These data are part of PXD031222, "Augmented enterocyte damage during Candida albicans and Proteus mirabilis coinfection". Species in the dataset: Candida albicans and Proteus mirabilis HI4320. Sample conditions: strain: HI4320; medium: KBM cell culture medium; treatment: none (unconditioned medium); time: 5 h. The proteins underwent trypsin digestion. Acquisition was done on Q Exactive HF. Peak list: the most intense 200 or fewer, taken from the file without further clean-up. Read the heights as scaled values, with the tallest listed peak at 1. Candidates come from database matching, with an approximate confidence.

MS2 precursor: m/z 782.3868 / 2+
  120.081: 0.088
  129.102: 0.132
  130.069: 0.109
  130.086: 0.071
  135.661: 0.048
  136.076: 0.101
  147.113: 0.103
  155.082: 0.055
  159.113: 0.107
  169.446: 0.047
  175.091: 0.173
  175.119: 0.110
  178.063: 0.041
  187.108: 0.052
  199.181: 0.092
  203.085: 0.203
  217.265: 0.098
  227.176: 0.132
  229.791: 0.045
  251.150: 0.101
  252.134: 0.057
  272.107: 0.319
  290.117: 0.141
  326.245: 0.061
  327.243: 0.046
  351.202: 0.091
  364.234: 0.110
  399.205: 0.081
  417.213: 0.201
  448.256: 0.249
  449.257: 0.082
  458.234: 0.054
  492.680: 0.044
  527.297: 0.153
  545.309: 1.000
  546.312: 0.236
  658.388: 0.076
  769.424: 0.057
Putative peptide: MASVSNGMQLPPGFK
Confidence: near certain, 99%
Competing matches: nothing close
Modifications: none
Molecular formula: C68H110N18O20S2
Calculated monoisotopic mass: 1562.7585 Da
Precursor mass error: +0.3 ppm
Explained intensity: 68%
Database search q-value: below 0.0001
Neutral mass: 1562.759 Da
Residues whose order the peaks leave open: M1-A2, V4-Q9, G13-F14
Annotation: 545.31 -> y5+, 272.11 -> b3-H2O+, 448.26 -> y4+, 546.31 -> y5+ iso1, 203.09 -> b2+, 175.09 -> a2+, 290.12 -> b3+, 129.10 -> y1-H2O+, 159.11 -> int SV-CO, 147.11 -> y1+, 351.20 -> y3+, 120.08 -> imm F, 449.26 -> y4+ iso1, 399.21 -> int PPGF, 658.39 -> y6+, 130.09 -> y1-NH3+, 769.42 -> y7-NH3+, 252.13 -> int PPG, 155.08 -> int PG, 187.11 -> int SV